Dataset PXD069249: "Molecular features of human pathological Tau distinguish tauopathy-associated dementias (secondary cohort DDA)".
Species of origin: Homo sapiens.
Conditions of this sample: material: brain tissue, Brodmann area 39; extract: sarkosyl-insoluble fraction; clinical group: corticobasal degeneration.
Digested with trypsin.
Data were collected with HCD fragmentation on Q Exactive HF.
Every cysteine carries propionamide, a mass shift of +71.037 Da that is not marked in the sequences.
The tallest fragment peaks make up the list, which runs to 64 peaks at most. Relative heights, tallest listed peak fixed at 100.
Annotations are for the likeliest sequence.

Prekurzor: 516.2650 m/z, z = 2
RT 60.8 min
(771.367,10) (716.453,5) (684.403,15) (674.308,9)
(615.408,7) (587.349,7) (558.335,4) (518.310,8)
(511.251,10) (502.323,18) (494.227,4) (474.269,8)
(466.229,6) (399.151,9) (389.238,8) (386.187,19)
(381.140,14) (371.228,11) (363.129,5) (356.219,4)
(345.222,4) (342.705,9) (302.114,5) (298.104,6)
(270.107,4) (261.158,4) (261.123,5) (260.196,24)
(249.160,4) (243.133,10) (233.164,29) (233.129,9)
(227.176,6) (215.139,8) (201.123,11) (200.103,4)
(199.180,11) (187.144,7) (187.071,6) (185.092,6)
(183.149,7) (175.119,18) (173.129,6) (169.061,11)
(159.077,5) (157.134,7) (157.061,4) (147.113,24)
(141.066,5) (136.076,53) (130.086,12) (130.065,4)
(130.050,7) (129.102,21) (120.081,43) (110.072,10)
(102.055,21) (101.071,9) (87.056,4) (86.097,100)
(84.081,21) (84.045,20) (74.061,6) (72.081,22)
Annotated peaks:
84.08  Imm-K-NH3
86.10  Imm-L/I
87.06  Imm-N
120.08  Imm-F
129.10  y1-H2O
130.09  y1-NH3
136.08  Imm-Y
147.11  y1
233.13  PY-CO internal
233.16  a2
261.12  PY internal
261.16  b2
386.19  y6²⁺
494.23  y4-NH3
511.25  y4
674.31  y5
771.37  y6
Candidates, best first:
#1 LFPYSNYK	0.95
Calculated mass: 1030.5124 Da | Mass error: +3.0 ppm | Explained intensity: 48% | Measured neutral mass: 1030.515 Da
Probably mixed in: EGETIIELK (2+), giving b2 187.07, y2 260.20, y3 389.24, y4 502.32, y5 615.41, y6 716.45